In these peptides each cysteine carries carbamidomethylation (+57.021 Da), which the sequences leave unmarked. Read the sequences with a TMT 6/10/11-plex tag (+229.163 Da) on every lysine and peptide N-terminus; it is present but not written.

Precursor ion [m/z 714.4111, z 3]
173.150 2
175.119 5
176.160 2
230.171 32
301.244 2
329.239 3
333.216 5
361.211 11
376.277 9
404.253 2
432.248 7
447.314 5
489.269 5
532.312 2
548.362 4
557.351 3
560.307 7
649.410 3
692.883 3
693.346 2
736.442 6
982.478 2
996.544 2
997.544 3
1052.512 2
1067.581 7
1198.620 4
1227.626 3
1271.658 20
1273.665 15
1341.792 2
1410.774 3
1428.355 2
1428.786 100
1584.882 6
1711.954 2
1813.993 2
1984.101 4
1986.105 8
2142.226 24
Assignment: VIDKGAGGGGAGQGAGALAR (85%)
Molecular formula: C85[13C]8H159N27[15N]2O28
Theoretical neutral mass: 2140.2118 Da
Error: -0.2 ppm
Matched intensity: 18%
Bonds covered: 6 of 19
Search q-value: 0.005
Protein: Chromobox protein homolog 6 (CBX6, O95503)
Residues: 180-199
Species: Homo sapiens
Assigned peaks:
230.171	tag ion
1584.882	y17
175.119	y1
557.351	b3
329.239	b1
1227.626	y16
301.244	a1
1341.792	b11
1711.954	b16

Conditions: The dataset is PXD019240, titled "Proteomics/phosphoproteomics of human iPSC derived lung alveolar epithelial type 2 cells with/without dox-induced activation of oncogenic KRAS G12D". The specimen is from Homo sapiens. Recorded for this sample: strain: iPSC line with NKX2-1 GFP and SFTPC tdTomato reporters; material: iPSC-derived alveolar epithelial type 2 cells; genotype: doxycycline-inducible KRAS G12D in AAVS1; extract: whole proteome; tmt mix: doxycycline vs vehicle. Proteins were proteolysed with trypsin. For these measurements the instrument was Q Exactive HF-X. Peaks come from MaxQuant's processed lists, in which most multiply charged fragments are given as 1+.